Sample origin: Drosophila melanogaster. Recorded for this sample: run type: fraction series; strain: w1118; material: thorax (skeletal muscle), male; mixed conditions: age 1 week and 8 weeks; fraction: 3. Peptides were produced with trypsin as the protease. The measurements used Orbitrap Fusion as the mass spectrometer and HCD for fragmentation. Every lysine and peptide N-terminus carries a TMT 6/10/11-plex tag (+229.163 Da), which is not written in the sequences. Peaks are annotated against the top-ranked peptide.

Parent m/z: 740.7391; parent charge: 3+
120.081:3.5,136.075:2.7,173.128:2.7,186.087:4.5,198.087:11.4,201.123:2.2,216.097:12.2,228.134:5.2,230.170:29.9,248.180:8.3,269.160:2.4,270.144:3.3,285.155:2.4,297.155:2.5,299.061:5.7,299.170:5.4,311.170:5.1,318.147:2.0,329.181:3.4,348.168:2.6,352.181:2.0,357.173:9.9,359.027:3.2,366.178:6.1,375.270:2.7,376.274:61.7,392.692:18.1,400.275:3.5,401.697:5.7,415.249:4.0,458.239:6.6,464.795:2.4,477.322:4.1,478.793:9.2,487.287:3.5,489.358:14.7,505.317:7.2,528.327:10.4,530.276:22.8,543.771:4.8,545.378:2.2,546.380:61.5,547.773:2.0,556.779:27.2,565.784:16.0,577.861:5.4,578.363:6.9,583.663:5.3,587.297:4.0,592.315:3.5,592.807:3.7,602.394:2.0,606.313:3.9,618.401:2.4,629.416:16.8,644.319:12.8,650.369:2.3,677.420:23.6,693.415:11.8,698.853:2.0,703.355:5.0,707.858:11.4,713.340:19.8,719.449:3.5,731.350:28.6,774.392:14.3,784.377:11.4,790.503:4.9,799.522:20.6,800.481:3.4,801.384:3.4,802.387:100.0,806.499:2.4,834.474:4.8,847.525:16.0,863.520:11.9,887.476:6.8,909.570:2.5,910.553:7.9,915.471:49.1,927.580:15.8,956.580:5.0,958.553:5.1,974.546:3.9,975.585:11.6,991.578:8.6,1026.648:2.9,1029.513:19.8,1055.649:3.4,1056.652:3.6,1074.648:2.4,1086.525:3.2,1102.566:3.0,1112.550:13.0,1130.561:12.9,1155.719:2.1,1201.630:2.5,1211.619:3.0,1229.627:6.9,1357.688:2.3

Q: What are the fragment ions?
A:
y1	376.274
y2	489.358
y3	546.380
y4	693.415
y5	806.499
y6	863.520
y7	991.578
b3	415.249
b4	530.276
b5	587.297
b6	644.319
b7	731.350
b8	802.387
b9	915.471
b10	1029.513
b11	1130.561
b12	1229.627
b13	1357.688
y4-CH4SO	629.416
y6-CH4SO	799.522
y7-CH4SO	927.580
y7-NH3	974.546
y8-CH4SO	1026.648
b7-H2O	713.340
b8-H2O	784.377
b11-H2O	1112.550
b12-H2O	1211.619
a7	703.355
a8	774.392
a9	887.476
a11	1102.566
a12	1201.630
internal TV-CO	173.128
internal QG	186.087
internal NT-H2O	198.087
internal TV	201.123
internal NT	216.097
internal IN	228.134
internal VQG	285.155
internal AIN	299.170
internal INT-H2O	311.170
internal GLM(+15.99)	318.147
internal INT	329.181
whole tag	230.170

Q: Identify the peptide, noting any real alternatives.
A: GGADGGSAINTVQGLM(+15.99)GLK
Confidence: almost certain, 99%

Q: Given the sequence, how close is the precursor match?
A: A theoretical m/z of 740.7401 puts the error at -1.4 ppm.